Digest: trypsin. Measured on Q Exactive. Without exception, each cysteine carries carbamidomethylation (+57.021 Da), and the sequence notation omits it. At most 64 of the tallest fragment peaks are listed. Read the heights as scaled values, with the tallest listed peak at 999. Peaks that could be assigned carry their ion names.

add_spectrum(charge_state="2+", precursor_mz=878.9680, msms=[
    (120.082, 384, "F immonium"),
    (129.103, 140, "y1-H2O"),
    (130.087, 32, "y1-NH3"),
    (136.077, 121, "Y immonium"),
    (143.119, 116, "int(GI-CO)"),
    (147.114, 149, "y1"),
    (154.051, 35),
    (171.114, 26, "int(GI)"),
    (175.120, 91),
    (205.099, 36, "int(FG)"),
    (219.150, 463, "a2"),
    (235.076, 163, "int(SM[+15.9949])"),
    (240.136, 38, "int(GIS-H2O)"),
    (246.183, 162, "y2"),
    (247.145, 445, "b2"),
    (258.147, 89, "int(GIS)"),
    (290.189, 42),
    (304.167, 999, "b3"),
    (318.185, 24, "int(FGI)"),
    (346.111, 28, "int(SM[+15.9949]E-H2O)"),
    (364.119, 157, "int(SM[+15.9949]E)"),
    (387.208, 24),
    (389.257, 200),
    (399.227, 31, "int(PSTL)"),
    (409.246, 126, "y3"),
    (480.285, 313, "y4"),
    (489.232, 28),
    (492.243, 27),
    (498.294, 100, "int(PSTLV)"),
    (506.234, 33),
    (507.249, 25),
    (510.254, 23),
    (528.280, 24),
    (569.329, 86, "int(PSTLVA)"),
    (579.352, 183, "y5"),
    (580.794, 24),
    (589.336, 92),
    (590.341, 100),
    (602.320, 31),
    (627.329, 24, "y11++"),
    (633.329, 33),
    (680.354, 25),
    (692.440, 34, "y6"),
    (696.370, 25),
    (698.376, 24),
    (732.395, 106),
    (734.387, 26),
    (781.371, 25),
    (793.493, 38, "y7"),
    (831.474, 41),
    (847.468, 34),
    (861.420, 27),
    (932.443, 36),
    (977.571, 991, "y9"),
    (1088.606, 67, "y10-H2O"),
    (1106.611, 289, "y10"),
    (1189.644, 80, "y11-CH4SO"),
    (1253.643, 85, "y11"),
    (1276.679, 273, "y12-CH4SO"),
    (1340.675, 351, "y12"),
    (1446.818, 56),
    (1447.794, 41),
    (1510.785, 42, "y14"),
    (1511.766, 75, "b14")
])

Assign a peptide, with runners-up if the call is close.
VFGISM[+15.9949]EPSTLVAYVK (0.99)

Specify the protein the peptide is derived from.
Proline--tRNA ligase, chloroplastic/mitochondrial (OVA6, Q9FYR6), residues 434 to 449; number of other genes with the same peptide: 1.

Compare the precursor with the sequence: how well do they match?
The error is +5.5 ppm, given a calculated m/z of 878.9631.